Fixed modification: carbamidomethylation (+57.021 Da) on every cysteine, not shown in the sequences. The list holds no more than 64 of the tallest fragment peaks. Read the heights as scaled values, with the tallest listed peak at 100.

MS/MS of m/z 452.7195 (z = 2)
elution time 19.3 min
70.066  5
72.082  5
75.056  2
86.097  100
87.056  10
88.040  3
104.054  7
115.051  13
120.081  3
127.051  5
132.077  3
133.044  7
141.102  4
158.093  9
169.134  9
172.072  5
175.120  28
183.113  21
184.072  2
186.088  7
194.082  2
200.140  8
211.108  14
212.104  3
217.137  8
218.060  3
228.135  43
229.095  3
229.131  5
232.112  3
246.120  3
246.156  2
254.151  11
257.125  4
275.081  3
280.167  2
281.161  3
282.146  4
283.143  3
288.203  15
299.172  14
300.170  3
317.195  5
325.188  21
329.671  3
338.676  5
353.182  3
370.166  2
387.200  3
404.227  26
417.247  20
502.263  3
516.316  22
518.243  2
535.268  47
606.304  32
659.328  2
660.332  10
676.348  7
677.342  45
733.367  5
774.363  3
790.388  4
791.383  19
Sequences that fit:
  GGGGCVELR, probability 99%
Chemical formula: C35H61N13O13S
Mass error: +1.3 ppm
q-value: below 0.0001
From protein: 18S rRNA biogenesis protein RCL1 (FUG_LOCUS257776, A0A2H3GC74)
Protein's organism: Gibberella zeae
Observed mass: 903.424 Da
What each peak is:
ion	m/z
y1 +R	175.120
y2 +L	288.203
y3 +E	417.247
y4 +V	516.316
y5 +C	676.348
y5(2+)	338.676
y6 +G	733.367
y7 +G	790.388
b2 +GG	115.051
b3 +G	172.072
b4 +G	229.095
y1-NH3	158.093
y5-H2O(2+)	329.671
a2	87.056
internal-GGC	275.081
immonium V	72.082
immonium L/I	86.097
immonium C(cam)	133.044
Another precursor seems to contribute: LNAAMSAAR (2+), giving b2 228.135, y2 246.156, b3 299.172, y3 317.195, y4 404.227, y5 535.268, y6 606.304, y7 677.342, y8 791.383

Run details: Material from Fusarium graminearum was analysed. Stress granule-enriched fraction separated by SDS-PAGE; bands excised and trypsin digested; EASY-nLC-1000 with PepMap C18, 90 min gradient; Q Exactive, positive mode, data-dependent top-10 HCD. Recorded for this sample: extract: stress granule-enriched fraction. The peptides result from digestion with trypsin. Acquisition instrument: Q Exactive.